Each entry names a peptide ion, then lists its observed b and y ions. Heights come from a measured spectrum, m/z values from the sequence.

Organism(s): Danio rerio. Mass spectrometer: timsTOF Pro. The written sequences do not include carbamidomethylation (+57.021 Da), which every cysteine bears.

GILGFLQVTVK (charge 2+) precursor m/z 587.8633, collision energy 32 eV
[246.181,9] [y2]
[284.197,98] [b3]
[341.218,9] [b4]
[347.229,59] [y3]
[446.297,40] [y4]
[488.287,12] [b5]
[574.356,96] [y5]
[601.371,53] [b6]
[687.440,73] [y6]
[729.429,9] [b7]
[834.508,46] [y7]
[891.530,100] [y8]
[1004.614,66] [y9]

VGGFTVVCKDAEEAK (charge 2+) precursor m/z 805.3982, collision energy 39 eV
[347.193,89] [y3]
[361.187,100] [b4]
[462.235,46] [b5]
[476.235,91] [y4]
[547.272,80] [y5]
[561.303,20] [b6]
[662.299,52] [y6]
[790.394,46] [y7]
[820.402,26] [b8]
[950.425,20] [y8]
[1049.493,50] [y9]
[1063.524,22] [b10]
[1134.561,43] [b11]
[1148.562,20] [y10]
[1249.609,41] [y11]
[1263.604,67] [b12]
[1392.646,46] [b13]
[1463.683,41] [b14]

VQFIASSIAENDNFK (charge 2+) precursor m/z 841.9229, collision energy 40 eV
[228.134,77] [b2]
[294.181,20] [y2]
[375.203,100] [b3]
[408.224,8] [y3]
[488.287,36] [b4]
[523.251,34] [y4]
[559.324,75] [b5]
[637.294,19] [y5]
[646.356,19] [b6]
[766.337,52] [y6]
[837.374,46] [y7]
[846.472,44] [b8]
[917.509,8] [b9]
[950.458,17] [y8]
[1037.490,35] [y9]
[1124.522,8] [y10]
[1195.559,36] [y11]
[1455.711,36] [y13]

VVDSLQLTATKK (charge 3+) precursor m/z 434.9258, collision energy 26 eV
[275.208,90] [y2]
[376.255,15] [y3]
[395.245,20] [y7++]
[447.293,37] [y4]
[514.287,98] [b5]
[548.340,100] [y5]
[552.817,17] [y10++]
[642.346,53] [b6]
[661.424,81] [y6]
[789.483,83] [y7]
[902.567,15] [y8]

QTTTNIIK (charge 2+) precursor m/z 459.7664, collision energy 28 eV
[230.114,43] [b2]
[260.197,80] [y2]
[373.281,29] [y3]
[432.209,43] [b4]
[487.324,100] [y4]
[546.252,18] [b5]
[588.372,97] [y5]
[659.336,6] [b6]
[689.419,27] [y6]
[772.420,49] [b7]
[790.467,19] [y7]

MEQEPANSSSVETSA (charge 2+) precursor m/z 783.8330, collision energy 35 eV
[261.090,85] [b2]
[278.135,100] [y3]
[389.149,74] [b3]
[407.177,34] [y4]
[506.246,13] [y5]
[518.192,35] [b4]
[593.278,16] [y6]
[615.244,41] [b5]
[686.281,46] [b6]
[767.342,13] [y8]
[800.324,81] [b7]
[887.356,31] [b8]
[974.388,54] [b9]
[1049.475,13] [y11]
[1061.420,75] [b10]
[1160.489,15] [b11]

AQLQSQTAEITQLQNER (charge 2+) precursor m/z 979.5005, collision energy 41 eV
[200.103,49] [b2]
[304.162,68] [y2]
[313.187,49] [b3]
[418.204,80] [y3]
[441.246,100] [b4]
[528.278,46] [b5]
[546.263,49] [y4]
[656.336,43] [b6]
[659.347,33] [y5]
[757.384,52] [b7]
[787.406,28] [y6]
[828.421,24] [b8]
[888.453,57] [y7]
[957.464,49] [b9]
[1001.537,11] [y8]
[1070.548,33] [b10]
[1130.580,26] [y9]
[1171.595,44] [b11]
[1201.617,28] [y10]
[1302.665,49] [y11]
[1430.723,12] [y12]

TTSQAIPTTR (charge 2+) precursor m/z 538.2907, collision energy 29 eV
[203.103,15] [b2]
[276.167,26] [y2]
[290.135,8] [b3]
[377.214,38] [y3]
[418.193,25] [b4]
[474.267,100] [y4]
[489.230,23] [b5]
[587.351,19] [y5]
[602.314,19] [b6]
[658.388,24] [y6]
[786.447,25] [y7]
[800.415,16] [b8]
[873.479,21] [y8]
[974.527,4] [y9]

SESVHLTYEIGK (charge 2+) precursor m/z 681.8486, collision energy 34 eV
[204.134,86] [y2]
[304.114,50] [b3]
[317.218,100] [y3]
[446.261,70] [y4]
[540.241,44] [b5]
[609.324,24] [y5]
[653.325,44] [b6]
[710.372,48] [y6]
[823.456,64] [y7]
[917.436,26] [b8]
[960.515,44] [y8]
[1046.479,50] [b9]
[1146.615,40] [y10]

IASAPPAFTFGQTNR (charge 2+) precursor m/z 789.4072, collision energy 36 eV
[272.160,100] [b3]
[289.162,31] [y2]
[343.198,64] [b4]
[390.210,69] [y3]
[440.250,41] [b5]
[518.268,43] [y4]
[537.303,28] [b6]
[575.290,45] [y5]
[608.340,20] [b7]
[722.358,79] [y6]
[755.409,79] [b8]
[823.406,53] [y7]
[856.456,37] [b9]
[970.474,81] [y8]
[1003.525,20] [b10]
[1041.511,56] [y9]
[1138.564,92] [y10]
[1235.617,87] [y11]
[1306.654,59] [y12]
[1393.686,18] [y13]

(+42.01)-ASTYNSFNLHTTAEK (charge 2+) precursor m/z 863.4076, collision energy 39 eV
[201.087,56] [b2]
[276.155,61] [y2]
[302.135,75] [b3]
[347.193,44] [y3]
[448.240,33] [y4]
[465.198,56] [b4]
[549.288,25] [y5]
[579.241,39] [b5]
[666.273,59] [b6]
[686.347,81] [y6]
[799.431,100] [y7]
[913.474,36] [y8]
[1060.542,61] [y9]
[1147.574,28] [y10]
[1261.617,15] [y11]